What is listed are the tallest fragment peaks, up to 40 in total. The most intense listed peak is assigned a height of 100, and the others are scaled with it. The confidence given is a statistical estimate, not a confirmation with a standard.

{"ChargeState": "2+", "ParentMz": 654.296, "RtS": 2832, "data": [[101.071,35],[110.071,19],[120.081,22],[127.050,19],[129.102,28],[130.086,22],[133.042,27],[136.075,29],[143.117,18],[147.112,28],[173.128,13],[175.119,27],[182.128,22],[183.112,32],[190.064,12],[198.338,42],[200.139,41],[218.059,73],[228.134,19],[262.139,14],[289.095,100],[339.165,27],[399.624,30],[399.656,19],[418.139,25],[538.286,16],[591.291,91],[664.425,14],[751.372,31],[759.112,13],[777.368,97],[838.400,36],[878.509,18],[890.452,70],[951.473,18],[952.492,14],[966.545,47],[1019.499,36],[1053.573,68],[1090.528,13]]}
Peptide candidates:
* C(cam)GAELWGC(cam)NIK, 99%
Molecular formula: C55H86N16O17S2 | Calculated mass: 1306.5798 Da | Bond coverage: 6 of 10 | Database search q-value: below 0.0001 | Taxon: Schistosoma mansoni | Stretches of unproven order: C1-G2, G7-I10
Ion assignments: 147.112 (y(1)+) | 591.291 (y(5)+) | 777.368 (y(6)+) | 890.452 (y(7)+) | 1019.499 (y(8)+) | 1090.528 (y(9)+) | 218.059 (b(2)+) | 289.095 (b(3)+) | 418.139 (b(4)+) | 129.102 (y(1)-H2O+) | 130.086 (y(1)-NH3+) | 133.042 (a(1)+) | 190.064 (a(2)+) | 200.139 (internal-NI-CO) | 228.134 (internal-NI)

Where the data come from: The analysed material came from Schistosoma mansoni. The protease used was trypsin. Data acquired on Q Exactive HF.